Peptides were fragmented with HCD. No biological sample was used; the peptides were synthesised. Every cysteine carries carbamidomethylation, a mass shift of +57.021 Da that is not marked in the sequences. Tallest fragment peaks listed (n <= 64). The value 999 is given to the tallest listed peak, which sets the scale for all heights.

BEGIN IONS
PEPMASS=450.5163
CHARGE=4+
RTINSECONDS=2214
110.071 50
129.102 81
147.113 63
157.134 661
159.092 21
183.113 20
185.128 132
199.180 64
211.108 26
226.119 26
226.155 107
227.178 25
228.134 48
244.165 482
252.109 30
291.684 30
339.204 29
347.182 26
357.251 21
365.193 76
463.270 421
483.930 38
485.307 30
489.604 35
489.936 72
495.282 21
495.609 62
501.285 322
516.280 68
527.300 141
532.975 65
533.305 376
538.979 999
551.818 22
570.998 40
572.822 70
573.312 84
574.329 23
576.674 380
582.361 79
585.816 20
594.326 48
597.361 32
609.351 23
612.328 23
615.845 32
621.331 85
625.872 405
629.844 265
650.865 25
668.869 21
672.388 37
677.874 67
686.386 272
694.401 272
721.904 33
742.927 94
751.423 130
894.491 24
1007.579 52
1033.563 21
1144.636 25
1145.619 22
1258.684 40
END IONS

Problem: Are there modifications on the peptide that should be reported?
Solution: No reportable modification.

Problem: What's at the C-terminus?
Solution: Lysine, i.e. K.

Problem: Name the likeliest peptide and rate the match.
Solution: ALLNHGAVRVWPGALPK [0.99]

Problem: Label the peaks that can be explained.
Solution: 538.979 = y15^3 | 157.134 = a2 | 244.165 = y2 | 463.270 = y13^3 | 625.872 = y12^2 | 576.674 = y16^3 | 501.285 = y14^3 | 686.386 = b13^2 | 694.401 = y13^2 | 185.128 = b2 | 751.423 = y14^2 | 226.155 = y2-H2O | 129.102 = y1-H2O | 582.361 = y6 | 365.193 = internal-LNH | 677.874 = b13-NH3^2 | 147.113 = y1 | 110.071 = imm H | 228.134 = internal-LN | 721.904 = b14^2 | 597.361 = y11^2 | 291.684 = y6^2 | 485.307 = y5 | 252.109 = internal-NH | 339.204 = internal-PGAL | 226.119 = internal-PGA | 609.351 = b11^2 | 159.092 = imm W | 357.251 = y3

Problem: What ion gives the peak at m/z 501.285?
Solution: m/z 501.285 is identified as y14^3, representing the last 14 residues (NHGAVRVWPGALPK), charge 3+.

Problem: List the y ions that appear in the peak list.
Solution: y1, y2, y3, y5, y6, y11, y12, y13, y14, y15 and y16.

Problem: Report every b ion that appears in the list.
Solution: b2, b11, b13 and b14.

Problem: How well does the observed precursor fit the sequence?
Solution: Calculated m/z: 450.5164; error: -0.3 ppm.